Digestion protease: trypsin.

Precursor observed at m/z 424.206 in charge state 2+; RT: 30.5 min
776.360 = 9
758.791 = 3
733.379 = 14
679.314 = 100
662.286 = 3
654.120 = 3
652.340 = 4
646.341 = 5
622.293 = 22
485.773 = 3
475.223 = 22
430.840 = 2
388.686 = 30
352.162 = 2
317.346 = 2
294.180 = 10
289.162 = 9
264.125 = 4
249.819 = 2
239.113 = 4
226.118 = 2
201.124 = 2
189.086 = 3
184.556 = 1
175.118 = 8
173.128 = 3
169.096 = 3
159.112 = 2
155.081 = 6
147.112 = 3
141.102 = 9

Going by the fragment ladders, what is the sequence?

With a charge of 2+, the precursor at m/z 424.206 amounts to 846.397 Da as a neutral molecule.

y ions in order from the C-terminus, measured from water plus a proton (19.018):
y1 175.118: +156.100 = R
y2 289.162: +114.044 = N
y(n) 475.223: +186.061 = a gap that fits W, or A + D, or E + G (order open)
y(n) 622.293: +147.070 = F
y(n) 679.314: +57.021 = G
y(n) 776.360: +97.046 = P
Delta mass, final y ion to intact peptide (MH+): 71.04 = A

The b series is read from the N-terminus and starts from a proton (1.007):
b2 169.096: +168.089 = a gap that fits A + P (order open)
b3 226.118: +57.022 = G

The steps fix APGF<186.061>NR, where a mass stands for residues that they leave open.

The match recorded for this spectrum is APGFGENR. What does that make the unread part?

The gap of 186.061 is GE, calculated 186.064.
Whole peptide: calculated 846.398 Da, measured 846.397.

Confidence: 99%
Peak labels: 141.10 [a2]; 155.08 [internal PG]; 169.10 [b2]; 175.12 [y1]; 226.12 [b3]; 289.16 [y2]; 388.69 [y7^2]; 475.22 [y4]; 622.29 [y5]; 662.29 [y6-NH3]; 679.31 [y6]; 776.36 [y7]